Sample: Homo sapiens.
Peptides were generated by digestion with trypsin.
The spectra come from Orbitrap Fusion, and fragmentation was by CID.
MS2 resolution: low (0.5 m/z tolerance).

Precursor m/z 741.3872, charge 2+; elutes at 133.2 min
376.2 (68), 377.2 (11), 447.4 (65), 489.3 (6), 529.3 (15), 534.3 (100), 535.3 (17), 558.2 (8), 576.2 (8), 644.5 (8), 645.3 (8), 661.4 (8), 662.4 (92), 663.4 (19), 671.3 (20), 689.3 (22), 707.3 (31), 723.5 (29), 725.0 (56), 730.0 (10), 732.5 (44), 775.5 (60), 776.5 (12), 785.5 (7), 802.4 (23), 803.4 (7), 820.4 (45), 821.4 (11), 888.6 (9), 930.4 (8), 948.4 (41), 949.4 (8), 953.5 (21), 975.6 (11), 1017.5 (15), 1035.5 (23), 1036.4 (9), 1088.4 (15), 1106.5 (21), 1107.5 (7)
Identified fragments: 376.2: y1 +K(+229.16), 447.4: y2 +A, 534.3: y3 +S, 662.4: y4 +Q, 775.5: y5 +L, 888.6: y6 +L, 975.6: y7 +S, 707.3: b6, 820.4: b7 +L, 948.4: b8 +Q, 1035.5: b9 +S, 1106.5: b10 +A, 644.5: y4-H2O, 645.3: y4-NH3, 489.3: b4-H2O, 576.2: b5-H2O, 689.3: b6-H2O, 802.4: b7-H2O, 930.4: b8-H2O, 1017.5: b9-H2O, 1088.4: b10-H2O, 732.5: prec-H2O++, 377.2: y1 iso1, 535.3: y3 iso1, 663.4: y4 iso1, 776.5: y5 iso1, 803.4: b7-H2O iso1, 821.4: b7 iso1, 949.4: b8 iso1, 1036.4: b9 iso1, 1107.5: b10 iso1
Interpretation: EDFDSLLQSAK(+229.16) [near certain]
Modifications: a TMT 6/10/11-plex tag on K11
Calculated monoisotopic mass: 1480.7612 Da
Matched intensity: 83%
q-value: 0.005
From protein: Amino acid transporter heavy chain SLC3A2 (SLC3A2, P08195)
Location: 288-298
Order not shown by the fragments: E1-D4